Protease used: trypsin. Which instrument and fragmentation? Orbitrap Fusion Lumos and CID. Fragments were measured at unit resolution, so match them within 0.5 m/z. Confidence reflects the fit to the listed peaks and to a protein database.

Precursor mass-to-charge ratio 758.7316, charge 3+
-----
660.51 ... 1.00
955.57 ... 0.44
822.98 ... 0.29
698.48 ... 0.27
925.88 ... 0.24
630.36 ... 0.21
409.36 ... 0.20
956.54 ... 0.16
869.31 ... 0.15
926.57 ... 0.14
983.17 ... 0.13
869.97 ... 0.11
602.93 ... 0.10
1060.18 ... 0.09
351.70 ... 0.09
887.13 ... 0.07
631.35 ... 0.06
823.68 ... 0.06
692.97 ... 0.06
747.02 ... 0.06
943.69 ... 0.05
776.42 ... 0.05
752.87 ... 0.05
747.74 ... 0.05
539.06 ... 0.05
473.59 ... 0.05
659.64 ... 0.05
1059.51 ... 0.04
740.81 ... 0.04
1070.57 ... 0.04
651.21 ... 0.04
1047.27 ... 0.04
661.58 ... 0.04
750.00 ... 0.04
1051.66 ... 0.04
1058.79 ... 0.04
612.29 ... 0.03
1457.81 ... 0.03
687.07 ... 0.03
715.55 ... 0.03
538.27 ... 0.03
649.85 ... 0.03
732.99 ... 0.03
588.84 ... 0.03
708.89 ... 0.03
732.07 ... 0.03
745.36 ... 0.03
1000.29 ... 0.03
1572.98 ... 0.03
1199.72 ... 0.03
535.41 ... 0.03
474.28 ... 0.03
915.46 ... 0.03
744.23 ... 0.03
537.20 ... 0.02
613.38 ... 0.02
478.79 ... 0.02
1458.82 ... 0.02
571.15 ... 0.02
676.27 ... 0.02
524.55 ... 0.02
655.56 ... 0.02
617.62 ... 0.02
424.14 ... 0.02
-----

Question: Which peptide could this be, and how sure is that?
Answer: [TMT6plex]-K[TMT6plex]DDEEEDPLDQLITR
Confidence in the match: 99%

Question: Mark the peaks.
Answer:
m/z 351.70: b2++
m/z 409.36: b3++
m/z 538.27: b5++
m/z 602.93: b6++
m/z 612.29: y5-H2O
m/z 630.36: y5
m/z 631.35: y5 iso1
m/z 660.51: b7++
m/z 708.89: b8++
m/z 745.36: y6
m/z 822.98: b10++
m/z 887.13: b11++
m/z 943.69: b12++
m/z 955.57: y8
m/z 956.54: y8 iso1
m/z 1000.29: b13++
m/z 1070.57: y9
m/z 1199.72: y10
m/z 1457.81: y12
m/z 1458.82: y12 iso1

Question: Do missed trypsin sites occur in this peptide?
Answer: Total missed: 1 (after K1).

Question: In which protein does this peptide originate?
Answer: Chchd8 protein (Coa4, A0A8I6GLA4), residues 17 to 31.